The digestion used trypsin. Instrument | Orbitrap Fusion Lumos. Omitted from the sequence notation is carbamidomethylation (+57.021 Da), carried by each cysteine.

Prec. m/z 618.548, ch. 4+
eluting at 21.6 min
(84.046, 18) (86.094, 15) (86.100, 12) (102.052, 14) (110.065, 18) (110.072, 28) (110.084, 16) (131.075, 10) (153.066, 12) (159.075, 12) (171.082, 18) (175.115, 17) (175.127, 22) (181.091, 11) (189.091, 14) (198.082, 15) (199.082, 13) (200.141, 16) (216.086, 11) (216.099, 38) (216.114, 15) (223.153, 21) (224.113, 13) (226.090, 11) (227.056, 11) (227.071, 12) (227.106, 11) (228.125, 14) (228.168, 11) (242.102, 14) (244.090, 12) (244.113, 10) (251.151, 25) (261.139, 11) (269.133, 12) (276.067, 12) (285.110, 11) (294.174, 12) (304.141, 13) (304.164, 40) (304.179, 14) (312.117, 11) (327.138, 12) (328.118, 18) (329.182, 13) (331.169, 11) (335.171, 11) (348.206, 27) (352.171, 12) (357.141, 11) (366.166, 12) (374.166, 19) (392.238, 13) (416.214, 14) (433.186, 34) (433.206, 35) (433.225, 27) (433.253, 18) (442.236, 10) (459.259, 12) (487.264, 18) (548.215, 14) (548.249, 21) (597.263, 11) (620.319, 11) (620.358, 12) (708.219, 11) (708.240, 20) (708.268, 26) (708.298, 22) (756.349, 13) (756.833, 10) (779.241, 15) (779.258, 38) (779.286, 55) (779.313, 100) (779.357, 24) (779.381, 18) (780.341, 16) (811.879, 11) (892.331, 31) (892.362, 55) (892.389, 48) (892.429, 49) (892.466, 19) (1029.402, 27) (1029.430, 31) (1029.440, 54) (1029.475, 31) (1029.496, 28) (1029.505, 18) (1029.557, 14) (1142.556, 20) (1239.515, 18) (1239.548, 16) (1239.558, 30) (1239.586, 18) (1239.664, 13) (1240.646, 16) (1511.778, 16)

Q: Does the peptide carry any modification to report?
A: Modifications to report: none.

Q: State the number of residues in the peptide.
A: 22 amino acid residues.

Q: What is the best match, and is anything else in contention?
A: ASTNIQDTEGNTPLHLACDEER [99%]

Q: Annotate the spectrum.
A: imm(E-H2O) 84.046, imm(L/I) 86.094, imm(H) 110.072, b2 159.075, y1 175.115, y2 304.164, internal TNI 329.182, internal PLH 348.206, b4-NH3 357.141, b4 374.166, internal STNI 416.214, y3 433.206, a5 459.259, b5 487.264, y4 548.215, y5 708.268, y13(2+) 756.349, y6 779.286, y14-H2O(2+) 811.879, y7 892.389, y8 1029.440, y9 1142.556, y10 1239.586

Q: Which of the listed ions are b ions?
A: b2, b4 and b5.

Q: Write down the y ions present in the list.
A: y1, y2, y3, y4, y5, y6, y7, y8, y9, y10 and y13.

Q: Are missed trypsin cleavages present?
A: Count: 0.

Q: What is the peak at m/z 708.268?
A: m/z 708.268 corresponds to y5, i.e. the last 5 residues (CDEER), charge 1+.